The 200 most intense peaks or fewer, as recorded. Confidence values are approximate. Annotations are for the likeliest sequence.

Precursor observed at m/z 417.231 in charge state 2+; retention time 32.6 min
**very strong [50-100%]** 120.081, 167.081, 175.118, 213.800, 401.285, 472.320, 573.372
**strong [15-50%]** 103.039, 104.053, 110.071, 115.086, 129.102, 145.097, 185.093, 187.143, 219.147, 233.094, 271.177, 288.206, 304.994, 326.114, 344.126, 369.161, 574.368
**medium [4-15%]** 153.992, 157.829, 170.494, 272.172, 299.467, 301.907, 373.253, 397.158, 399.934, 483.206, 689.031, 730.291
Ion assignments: 175.12 (y1) | 288.21 (y2) | 401.29 (y3) | 472.32 (y4) | 573.37 (y5) | 271.18 (y2-NH3) | 344.13 (b3-H2O) | 233.09 (a2) | 104.05 (Imm-M)
Match: EMTALLR (confidence 0.99)
Mods: none; Chemical formula: C35H64N10O11S; Calculated monoisotopic mass: 832.4477 Da; Observed mass: 832.447 Da; Order not shown by the fragments: E1-M2

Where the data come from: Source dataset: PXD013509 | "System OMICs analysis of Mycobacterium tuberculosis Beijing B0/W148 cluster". Biological source: Mycobacterium tuberculosis. Experimental condition: material: cells; medium: Middlebrook 7H9 with OADC; extract: whole-cell lysate, in-gel trypsin digest. The enzyme used for digestion was trypsin. The measurements were made on Q Exactive.